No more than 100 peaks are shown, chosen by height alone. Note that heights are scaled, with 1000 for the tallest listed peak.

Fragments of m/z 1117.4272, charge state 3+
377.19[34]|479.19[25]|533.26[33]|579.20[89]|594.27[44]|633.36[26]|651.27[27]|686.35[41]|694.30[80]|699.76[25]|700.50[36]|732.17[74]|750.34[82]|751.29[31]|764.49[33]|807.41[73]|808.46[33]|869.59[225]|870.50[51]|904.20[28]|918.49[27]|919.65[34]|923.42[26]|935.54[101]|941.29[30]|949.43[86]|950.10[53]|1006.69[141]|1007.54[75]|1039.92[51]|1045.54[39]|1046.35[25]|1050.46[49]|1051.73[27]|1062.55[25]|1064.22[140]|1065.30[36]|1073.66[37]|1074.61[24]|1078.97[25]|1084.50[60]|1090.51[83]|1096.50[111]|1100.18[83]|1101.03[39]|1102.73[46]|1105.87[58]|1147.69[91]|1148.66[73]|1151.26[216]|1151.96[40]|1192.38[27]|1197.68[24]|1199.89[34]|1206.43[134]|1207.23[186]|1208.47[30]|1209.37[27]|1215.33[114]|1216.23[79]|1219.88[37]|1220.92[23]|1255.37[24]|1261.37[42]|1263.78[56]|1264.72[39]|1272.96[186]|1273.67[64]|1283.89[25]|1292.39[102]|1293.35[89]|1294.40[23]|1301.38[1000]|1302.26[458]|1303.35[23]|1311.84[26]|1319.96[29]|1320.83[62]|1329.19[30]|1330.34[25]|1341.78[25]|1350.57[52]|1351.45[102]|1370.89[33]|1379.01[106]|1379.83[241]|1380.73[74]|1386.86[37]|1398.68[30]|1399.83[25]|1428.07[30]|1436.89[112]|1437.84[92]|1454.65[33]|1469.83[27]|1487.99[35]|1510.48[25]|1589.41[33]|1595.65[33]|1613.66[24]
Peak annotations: {"377.19": "y3", "579.20": "y5", "694.30": "y6", "935.54": "y8", "1147.69": "y10", "1398.68": "y12", "869.59": "y15++", "949.43": "y16++", "1006.69": "y17++", "1064.22": "y18++", "1215.33": "y20++", "1301.38": "y22++", "1379.01": "y24++", "1436.89": "y25++", "479.19": "b4", "594.27": "b5", "651.27": "b6", "750.34": "b7", "1613.66": "b14", "1329.19": "b23++", "1151.26": "y19++ or b20++", "1206.43": "b11-H2O or y20-H2O++", "1272.96": "y21++ or b22++", "1292.39": "y22-H2O++ or y22-NH3++", "751.29": "b7 M+1", "1148.66": "y10 M+1", "1399.83": "y12 M+1"}
What it could be:
  DTDM[Oxidation]DGVGDQC[Propionamide]DNC[Carbamidomethyl]PLEHNPDQLDSDSDR | medium
Precursor neutral mass: 3349.260 Da

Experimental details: The sample was obtained from Homo sapiens. The sample: material: carotid atherosclerotic plaque tissue; clinical group: carotid atherosclerosis; method: SDS-PAGE in-gel tryptic digest, label-free LC-MS/MS; fraction: gel band 2. Digestion of the proteins employed trypsin. Tandem mass spectra were obtained by CID. The fragment scans are low resolution (about ±0.5 m/z).